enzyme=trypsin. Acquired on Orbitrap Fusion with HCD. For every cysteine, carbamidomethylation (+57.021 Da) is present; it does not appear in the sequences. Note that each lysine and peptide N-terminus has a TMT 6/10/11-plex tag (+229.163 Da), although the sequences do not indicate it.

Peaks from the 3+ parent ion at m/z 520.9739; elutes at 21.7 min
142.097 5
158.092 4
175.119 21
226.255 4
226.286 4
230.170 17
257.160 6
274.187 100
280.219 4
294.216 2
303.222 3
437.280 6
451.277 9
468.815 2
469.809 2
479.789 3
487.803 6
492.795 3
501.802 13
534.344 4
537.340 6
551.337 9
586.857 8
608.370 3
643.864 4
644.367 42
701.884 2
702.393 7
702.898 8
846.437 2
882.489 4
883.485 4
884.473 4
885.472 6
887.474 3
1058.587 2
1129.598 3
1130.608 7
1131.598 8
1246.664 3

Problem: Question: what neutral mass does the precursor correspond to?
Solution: The m/z less the proton mass (1.00728), all multiplied by 3, is 1559.900 Da.

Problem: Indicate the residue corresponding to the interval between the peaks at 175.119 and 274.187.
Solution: The two peaks differ by 99.068; this matches valine (V), residue mass 99.068.

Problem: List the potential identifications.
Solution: KQGETVADVR - firm

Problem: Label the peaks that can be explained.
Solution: 175.119 y1, 274.187 y2, 846.437 y8, 294.216 b1(2+), 451.277 b4(2+), 501.802 b5(2+), 551.337 b6(2+), 586.857 b7(2+), 644.367 b8(2+), 158.092 y1-NH3, 257.160 y2-NH3, 492.795 b5-H2O(2+), 230.170 tag ion

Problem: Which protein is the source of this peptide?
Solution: DNA mismatch repair protein Mlh1 (MLH1, P40692), residues 196 to 205.

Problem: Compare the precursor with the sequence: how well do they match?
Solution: The theoretical value, m/z 520.9752, yields a relative error of -2.5 ppm.

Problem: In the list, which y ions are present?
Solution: y1, y2 and y8.

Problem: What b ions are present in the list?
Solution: b1, b4, b5, b6, b7 and b8.